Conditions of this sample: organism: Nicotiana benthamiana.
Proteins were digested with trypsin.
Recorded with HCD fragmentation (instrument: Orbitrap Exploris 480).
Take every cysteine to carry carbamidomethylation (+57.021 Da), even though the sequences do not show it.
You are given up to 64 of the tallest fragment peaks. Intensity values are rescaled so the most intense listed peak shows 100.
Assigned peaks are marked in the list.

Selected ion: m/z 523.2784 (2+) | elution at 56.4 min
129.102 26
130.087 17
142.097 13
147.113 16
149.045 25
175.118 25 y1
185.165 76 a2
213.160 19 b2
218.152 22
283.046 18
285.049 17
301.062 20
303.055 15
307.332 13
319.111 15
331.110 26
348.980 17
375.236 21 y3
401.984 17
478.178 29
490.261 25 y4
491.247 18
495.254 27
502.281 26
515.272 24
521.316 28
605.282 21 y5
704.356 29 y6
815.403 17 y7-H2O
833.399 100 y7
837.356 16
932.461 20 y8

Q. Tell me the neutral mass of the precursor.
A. A neutral mass of 1044.542 Da follows from (m/z − 1.00728) × 2.

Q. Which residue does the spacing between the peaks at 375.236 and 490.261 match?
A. Subtraction gives 115.025, which matches the residue mass of aspartate (D) (115.027).

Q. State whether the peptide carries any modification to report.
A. No reportable modification.

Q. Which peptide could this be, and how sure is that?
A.
1. IVEVDDVTR (99%)

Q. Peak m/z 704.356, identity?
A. mz=704.356; ion=y6; description=the last 6 residues (VDDVTR), charge 1+